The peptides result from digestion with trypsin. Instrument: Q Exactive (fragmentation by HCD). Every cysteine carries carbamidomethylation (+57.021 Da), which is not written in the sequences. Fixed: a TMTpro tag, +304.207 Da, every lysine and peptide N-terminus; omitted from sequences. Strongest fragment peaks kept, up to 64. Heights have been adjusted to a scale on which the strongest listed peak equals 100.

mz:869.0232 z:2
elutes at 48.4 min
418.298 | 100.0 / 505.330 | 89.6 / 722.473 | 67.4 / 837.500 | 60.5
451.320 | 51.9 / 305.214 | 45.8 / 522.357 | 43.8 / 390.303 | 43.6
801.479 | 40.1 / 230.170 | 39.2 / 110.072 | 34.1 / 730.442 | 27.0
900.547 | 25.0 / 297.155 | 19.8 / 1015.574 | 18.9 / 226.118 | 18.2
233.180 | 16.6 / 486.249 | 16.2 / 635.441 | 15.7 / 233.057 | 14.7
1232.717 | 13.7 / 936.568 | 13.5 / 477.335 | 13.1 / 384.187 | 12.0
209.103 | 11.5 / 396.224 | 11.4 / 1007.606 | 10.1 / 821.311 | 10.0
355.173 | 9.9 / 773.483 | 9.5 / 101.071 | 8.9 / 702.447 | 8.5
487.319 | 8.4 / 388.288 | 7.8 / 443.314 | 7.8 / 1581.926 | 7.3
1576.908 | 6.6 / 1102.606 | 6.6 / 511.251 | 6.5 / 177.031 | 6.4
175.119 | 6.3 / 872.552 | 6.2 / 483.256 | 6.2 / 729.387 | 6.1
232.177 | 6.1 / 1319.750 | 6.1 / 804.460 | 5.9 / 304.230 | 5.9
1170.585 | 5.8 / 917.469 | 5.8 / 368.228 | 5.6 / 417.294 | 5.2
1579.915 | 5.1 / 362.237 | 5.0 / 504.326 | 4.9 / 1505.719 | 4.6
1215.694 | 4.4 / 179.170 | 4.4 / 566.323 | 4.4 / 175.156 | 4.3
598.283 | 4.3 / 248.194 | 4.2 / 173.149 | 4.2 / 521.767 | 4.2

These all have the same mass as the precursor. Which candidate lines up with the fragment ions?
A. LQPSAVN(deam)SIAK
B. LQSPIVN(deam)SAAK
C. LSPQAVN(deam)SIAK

Choice C, LSPQAVN(deam)SIAK. Counting the matched b and y ions gives 15 for A, 7 for B and 17 for C.

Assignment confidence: firm, 99%
Fragment matches:
- y1, 451.320
- y2, 522.357
- y3, 635.441
- y4, 722.473
- y5, 837.500
- y6, 936.568
- y7, 1007.606
- y9, 1232.717
- y10, 1319.750
- b1, 418.298
- b2, 505.330
- b4, 730.442
- b5, 801.479
- b6, 900.547
- b7, 1015.574
- b8, 1102.606
- b9, 1215.694
- b2-H2O, 487.319
- a1, 390.303
- a2, 477.335
- a4, 702.447
- a5, 773.483
- a6, 872.552
- internal PQ, 226.118
- internal PQA, 297.155
- internal SPQA, 384.187
- internal PQAV, 396.224
- internal PQAVN(deam), 511.251
- internal PQAVN(deam)S, 598.283
- imm Q, 101.071
- tag ion, 305.214